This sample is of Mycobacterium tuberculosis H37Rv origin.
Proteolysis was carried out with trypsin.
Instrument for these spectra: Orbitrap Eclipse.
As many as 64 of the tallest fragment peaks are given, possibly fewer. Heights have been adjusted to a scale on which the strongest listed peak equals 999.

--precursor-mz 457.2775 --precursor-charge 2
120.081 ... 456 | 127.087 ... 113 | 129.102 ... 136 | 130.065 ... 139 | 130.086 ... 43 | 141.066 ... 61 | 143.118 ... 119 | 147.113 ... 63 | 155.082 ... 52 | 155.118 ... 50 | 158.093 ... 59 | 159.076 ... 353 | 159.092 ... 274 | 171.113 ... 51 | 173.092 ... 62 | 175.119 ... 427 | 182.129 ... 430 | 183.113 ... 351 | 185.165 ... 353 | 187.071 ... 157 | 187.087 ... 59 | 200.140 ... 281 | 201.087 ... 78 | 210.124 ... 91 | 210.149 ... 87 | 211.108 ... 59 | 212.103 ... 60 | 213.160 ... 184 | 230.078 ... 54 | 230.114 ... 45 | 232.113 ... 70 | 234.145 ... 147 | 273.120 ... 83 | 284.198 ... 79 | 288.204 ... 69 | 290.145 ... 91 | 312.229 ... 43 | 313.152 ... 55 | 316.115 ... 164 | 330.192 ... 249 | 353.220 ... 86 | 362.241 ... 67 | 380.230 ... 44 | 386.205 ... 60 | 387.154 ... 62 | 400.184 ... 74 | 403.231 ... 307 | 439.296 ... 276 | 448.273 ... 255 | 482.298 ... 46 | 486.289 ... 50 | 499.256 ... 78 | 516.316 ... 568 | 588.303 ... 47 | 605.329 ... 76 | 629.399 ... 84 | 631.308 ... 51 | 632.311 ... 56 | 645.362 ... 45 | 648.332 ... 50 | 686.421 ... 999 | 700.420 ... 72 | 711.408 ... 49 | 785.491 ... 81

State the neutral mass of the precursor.
A neutral mass of 912.540 Da follows from (m/z − 1.00728) × 2.

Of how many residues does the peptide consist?
8 residues.

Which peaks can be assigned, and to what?
y1-NH3	158.093
y1	175.119
a2	200.140
b2-H2O	210.124
b2-NH3	211.108
y2-NH3	273.120
internal GLL	284.198
y2	290.145
b4-H2O	380.230
y3-NH3	386.205
y3	403.231
parent-H2O^2+	448.273
y4	516.316
y5	629.399
y6	686.421
y7	785.491

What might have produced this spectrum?
QVGLLLDR [0.99]

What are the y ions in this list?
y1, y2, y3, y4, y5, y6 and y7.

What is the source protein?
Conserved protein (Rv0201c, O53652), residues 105 to 112.